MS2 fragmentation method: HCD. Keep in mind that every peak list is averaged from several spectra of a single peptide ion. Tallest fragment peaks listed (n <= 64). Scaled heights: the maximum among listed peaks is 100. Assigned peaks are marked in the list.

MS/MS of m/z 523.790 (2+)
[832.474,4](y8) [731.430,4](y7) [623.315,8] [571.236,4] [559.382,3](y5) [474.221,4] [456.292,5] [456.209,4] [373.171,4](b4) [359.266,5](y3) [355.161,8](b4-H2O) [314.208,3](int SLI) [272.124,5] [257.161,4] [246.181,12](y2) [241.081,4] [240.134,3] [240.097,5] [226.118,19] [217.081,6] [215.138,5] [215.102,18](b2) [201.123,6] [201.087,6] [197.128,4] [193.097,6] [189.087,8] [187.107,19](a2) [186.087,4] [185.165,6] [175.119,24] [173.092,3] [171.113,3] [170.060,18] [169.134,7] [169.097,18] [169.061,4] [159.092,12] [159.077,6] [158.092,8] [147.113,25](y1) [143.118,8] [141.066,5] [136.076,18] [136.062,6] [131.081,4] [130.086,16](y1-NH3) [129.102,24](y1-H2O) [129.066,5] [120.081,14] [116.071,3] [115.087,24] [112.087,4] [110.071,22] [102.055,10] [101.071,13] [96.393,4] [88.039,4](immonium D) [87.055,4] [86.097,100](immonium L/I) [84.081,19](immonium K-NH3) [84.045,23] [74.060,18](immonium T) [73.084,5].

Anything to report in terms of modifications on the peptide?
None.

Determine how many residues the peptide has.
It contains 10 residues.

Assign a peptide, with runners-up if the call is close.
VDTGDSLIVK
Match probability: 99%
Also possible: none

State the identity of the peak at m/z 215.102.
The ion observed at m/z 215.102 is b2. It represents the first 2 residues (VD), charge 1+.